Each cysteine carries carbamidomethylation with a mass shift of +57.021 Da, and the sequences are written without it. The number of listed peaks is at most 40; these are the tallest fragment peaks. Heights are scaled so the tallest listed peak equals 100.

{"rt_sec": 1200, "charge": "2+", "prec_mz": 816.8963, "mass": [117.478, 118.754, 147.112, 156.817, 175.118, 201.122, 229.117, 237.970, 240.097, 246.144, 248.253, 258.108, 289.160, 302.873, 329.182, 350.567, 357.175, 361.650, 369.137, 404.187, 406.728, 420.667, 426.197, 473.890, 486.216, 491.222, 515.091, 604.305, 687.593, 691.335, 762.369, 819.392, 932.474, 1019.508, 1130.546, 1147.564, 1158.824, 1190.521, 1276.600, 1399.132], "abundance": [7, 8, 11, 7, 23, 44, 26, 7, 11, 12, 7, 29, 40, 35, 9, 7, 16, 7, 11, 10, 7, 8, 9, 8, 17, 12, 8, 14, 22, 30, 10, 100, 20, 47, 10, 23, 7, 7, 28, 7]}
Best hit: DLQEQSLGASLSDNR, probability 0.99
Modified residues: none
Calculated mass: 1631.7751 Da
Precursor mass error: +1.8 ppm
Intensity explained: 72%
Backbone bonds with an ion: 13 of 14
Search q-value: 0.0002
Protein match: Coiled-coil domain-containing protein 141 (Ccdc141, E9Q8Q6)
Neutral mass: 1631.778 Da
Labelled peaks: 175.118 y1 | 201.122 a2 | 229.117 b2 | 240.097 internal QE-H2O | 258.108 internal QE | 289.160 y2 | 329.182 a3 | 357.175 b3 | 404.187 y3 | 486.216 b4 | 491.222 y4 | 604.305 y5 | 691.335 y6 | 762.369 y7 | 819.392 y8 | 932.474 y9 | 1019.508 y10 | 1130.546 y11-NH3 | 1147.564 y11 | 1276.600 y12

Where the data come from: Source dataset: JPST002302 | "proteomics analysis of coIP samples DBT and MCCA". Sample from Mus musculus. Co-immunoprecipitation proteomics from mouse hearts to examine interaction partners of BCKDH complex component DBT and of MCCA in wild type versus mitolnc-deficient mice. Specific antibody pull-downs are compared with IgG control pull-downs, with three biological replicates per group, each analysed as several runs. Recorded for this sample: genotype: wild type; treatment: anti-DBT antibody pull-down. Cleaved with trypsin. Instrument used: Q Exactive. Fragmentation used: HCD.